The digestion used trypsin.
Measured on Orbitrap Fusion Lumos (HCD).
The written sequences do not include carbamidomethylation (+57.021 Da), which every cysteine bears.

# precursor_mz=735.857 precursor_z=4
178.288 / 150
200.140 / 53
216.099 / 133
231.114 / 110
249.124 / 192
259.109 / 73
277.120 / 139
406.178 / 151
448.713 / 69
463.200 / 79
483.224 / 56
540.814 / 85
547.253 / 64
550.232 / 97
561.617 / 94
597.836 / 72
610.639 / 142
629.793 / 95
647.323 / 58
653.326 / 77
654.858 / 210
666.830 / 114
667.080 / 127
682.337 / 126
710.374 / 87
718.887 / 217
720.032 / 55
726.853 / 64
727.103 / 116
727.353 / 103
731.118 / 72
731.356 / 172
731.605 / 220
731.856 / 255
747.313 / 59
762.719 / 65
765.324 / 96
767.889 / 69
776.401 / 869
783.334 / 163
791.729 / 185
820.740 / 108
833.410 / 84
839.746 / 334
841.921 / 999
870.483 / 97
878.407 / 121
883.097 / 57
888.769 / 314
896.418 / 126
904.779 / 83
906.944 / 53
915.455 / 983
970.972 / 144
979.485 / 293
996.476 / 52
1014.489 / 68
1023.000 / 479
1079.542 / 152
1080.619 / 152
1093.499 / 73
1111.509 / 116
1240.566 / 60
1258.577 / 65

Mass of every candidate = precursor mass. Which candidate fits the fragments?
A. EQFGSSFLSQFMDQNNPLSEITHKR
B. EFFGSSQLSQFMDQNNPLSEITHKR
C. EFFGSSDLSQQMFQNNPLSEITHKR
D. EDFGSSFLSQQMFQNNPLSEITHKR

Choice B (EFFGSSQLSQFMDQNNPLSEITHKR). Matched fragment ions of the b and y series: 21 for A, 27 for B, 12 for C and 6 for D.

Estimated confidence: very strong, 99%
Ion assignments:
216.099 → int. SQ
249.124 → a2
259.109 → b2-H2O
277.120 → b2
406.178 → b3-H2O
463.200 → b4-H2O
540.814 → y9++
550.232 → b5-H2O
561.617 → y14+++
597.836 → y10++
610.639 → y15+++
653.326 → y16+++
654.858 → y11++
666.830 → y23++++
667.080 → y23++++ isotope
682.337 → y17+++
710.374 → y12-NH3++
718.887 → y12++
720.032 → y18+++
731.356 → prec-H2O++++
731.605 → prec-NH3++++
731.856 → prec-NH3++++ isotope
762.719 → y19+++
765.324 → b7-H2O
767.889 → y13-NH3++
776.401 → y13++
783.334 → b7
791.729 → y20+++
820.740 → y21+++
833.410 → y14-NH3++
839.746 → y22+++
841.921 → y14++
870.483 → y7
878.407 → b8-H2O
888.769 → y23+++
896.418 → b8
906.944 → y15-NH3++
915.455 → y15++
970.972 → y16-NH3++
979.485 → y16++
1014.489 → y17-NH3++
1023.000 → y17++
1079.542 → y18++
1080.619 → y9
1093.499 → b10-H2O
1111.509 → b10
1240.566 → b11-H2O
1258.577 → b11